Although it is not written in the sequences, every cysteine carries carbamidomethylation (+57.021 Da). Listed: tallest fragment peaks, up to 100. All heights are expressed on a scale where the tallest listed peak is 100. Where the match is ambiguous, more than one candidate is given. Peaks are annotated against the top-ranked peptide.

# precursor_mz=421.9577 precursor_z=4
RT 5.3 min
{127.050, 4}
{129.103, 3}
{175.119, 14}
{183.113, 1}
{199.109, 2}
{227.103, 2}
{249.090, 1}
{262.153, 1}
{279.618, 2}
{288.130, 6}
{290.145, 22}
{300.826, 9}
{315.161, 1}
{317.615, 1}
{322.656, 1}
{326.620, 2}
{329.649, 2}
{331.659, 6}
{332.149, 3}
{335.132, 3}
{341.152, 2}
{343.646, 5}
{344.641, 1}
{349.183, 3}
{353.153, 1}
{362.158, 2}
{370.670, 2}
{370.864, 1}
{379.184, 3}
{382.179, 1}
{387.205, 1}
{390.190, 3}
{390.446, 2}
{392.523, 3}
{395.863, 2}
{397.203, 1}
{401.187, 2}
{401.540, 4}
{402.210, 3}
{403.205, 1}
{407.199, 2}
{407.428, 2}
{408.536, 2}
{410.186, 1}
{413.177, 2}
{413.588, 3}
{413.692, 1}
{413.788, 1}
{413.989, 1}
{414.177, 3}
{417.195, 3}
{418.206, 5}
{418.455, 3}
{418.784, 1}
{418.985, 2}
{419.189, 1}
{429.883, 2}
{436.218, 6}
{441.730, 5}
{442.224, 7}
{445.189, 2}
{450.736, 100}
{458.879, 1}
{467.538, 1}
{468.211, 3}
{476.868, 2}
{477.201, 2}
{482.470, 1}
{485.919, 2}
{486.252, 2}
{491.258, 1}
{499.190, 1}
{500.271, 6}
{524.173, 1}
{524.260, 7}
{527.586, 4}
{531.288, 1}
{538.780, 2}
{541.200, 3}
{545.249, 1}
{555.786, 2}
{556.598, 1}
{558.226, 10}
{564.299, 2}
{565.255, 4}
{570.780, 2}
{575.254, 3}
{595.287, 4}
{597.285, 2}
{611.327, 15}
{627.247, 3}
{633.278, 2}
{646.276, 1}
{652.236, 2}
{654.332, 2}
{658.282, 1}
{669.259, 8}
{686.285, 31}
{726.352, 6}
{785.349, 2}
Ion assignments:
- 450.736: y7++
- 686.285: b6
- 290.145: y2
- 611.327: int PNRKD
- 175.119: y1
- 558.226: b5
- 300.826: y7+++
- 669.259: b6-NH3
- 442.224: y7-NH3++
- 524.260: y13+++
- 726.352: int PNRKDD
- 500.271: y8++
- 343.646: b6++
- 441.730: y7-H2O++
- 335.132: b6-NH3++
- 402.210: y6++
- 541.200: b5-NH3
- 486.252: y12+++ iso1
- 485.919: y12+++
- 555.786: y9-NH3++
- 279.618: b5++
- 785.349: b7
- 564.299: y9++
Rank 1: NDRGDQVPNRKDDR, firm
Modifications: none; Formula: C65H109N27O26; Theoretical neutral mass: 1683.8037 Da; Error: -1.2 ppm; Protein's organism: Homo sapiens; Measured neutral mass: 1683.802 Da; Residues whose order the peaks leave open: R3-D5, N9-D12

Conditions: Derived from Homo sapiens. Conditions of this sample: strain: U2OS; treatment: hydroxyurea; time: 24 h; extract: His10-SUMO-2 conjugate purification (denaturing). The digestion used trypsin. Precursors were fragmented using HCD.